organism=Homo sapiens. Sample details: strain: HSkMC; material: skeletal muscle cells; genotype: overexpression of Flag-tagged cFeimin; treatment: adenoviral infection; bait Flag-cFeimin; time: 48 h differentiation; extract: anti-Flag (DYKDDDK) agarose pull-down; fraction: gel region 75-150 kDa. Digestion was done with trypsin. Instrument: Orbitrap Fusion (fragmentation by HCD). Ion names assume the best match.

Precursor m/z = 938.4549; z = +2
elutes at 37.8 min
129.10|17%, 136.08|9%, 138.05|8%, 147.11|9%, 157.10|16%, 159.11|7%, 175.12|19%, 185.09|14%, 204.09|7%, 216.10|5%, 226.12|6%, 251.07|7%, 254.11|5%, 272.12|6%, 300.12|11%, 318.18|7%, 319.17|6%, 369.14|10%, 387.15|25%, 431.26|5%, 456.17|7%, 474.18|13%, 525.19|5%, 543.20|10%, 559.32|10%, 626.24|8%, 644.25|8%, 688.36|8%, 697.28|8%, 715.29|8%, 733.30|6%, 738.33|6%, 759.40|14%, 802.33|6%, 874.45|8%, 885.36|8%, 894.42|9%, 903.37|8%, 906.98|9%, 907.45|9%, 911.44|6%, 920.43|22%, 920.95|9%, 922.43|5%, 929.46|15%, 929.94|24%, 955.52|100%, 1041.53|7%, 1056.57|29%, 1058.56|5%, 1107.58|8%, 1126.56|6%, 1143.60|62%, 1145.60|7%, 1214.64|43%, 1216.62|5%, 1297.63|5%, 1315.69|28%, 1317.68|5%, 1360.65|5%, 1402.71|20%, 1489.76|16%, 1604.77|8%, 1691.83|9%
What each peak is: 175.12 y1 +R; 318.18 y2 +E[+14.0157]; 431.26 y3 +I; 559.32 y4 +Q; 688.36 y5 +E; 759.40 y6 +A; 955.52 y8 +PV; 1056.57 y9 +T; 1143.60 y10 +S; 1214.64 y11 +A; 1315.69 y12 +T; 1402.71 y13 +S; 1489.76 y14 +S; 1604.77 y15 +D; 1691.83 y16 +S; 185.09 b2 +SP; 272.12 b3 +S; 387.15 b4 +D; 474.18 b5 +S; 733.30 b8 +STA; 254.11 b3-18; 369.14 b4-18; 456.17 b5-18; 543.20 b6-18; 644.25 b7-18; 715.29 b8-18; 802.33 b9-18; 903.37 b10-18; 157.10 a2; 929.94 prec-17(2+); 300.12 int PSD
Proposed peptide: SPSDSSTASTPVAEQIE[+14.0157]R (90%)
PTMs: methylation on E17 | Source protein: Drebrin (DBN1, Q16643) | Residues: 337-354 | Observed mass: 1874.895 Da